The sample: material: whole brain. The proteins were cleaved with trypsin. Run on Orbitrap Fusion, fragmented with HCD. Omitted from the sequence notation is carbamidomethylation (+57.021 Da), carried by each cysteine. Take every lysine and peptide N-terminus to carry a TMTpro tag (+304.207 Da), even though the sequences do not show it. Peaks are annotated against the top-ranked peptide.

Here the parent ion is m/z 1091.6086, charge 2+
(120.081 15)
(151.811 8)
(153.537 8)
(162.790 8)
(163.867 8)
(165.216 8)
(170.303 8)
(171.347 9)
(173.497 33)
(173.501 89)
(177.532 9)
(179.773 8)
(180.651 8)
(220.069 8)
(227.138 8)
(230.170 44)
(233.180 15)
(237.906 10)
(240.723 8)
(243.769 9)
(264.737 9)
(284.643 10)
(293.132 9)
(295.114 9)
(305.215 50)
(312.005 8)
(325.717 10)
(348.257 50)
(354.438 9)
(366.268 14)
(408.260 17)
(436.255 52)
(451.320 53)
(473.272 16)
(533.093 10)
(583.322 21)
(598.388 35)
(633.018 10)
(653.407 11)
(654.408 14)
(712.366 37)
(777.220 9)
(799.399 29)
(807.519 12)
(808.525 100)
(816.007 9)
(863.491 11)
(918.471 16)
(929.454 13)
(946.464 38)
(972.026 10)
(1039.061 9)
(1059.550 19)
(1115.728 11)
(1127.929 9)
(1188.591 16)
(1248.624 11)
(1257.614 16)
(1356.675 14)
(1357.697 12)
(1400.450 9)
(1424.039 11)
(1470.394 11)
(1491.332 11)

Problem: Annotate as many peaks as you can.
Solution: 120.08 is imm. F, 305.22 is tag ion, 408.26 is a1, 436.26 is b1, 451.32 is y1, 583.32 is b2, 598.39 is y2, 712.37 is b3, 799.40 is b4, 808.53 is y4, 918.47 is a5, 946.46 is b5, 1059.55 is b6, 1188.59 is b7, 1257.61 is b8-H2O, 1356.68 is b9-H2O

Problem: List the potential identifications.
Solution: MFESFIESVPLFK
Probability: 0.99

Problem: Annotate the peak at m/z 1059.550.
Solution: m/z 1059.550 = b6; the first 6 residues (MFESFI), charge 1+.

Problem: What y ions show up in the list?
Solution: y1, y2 and y4.

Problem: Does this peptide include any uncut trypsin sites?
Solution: No.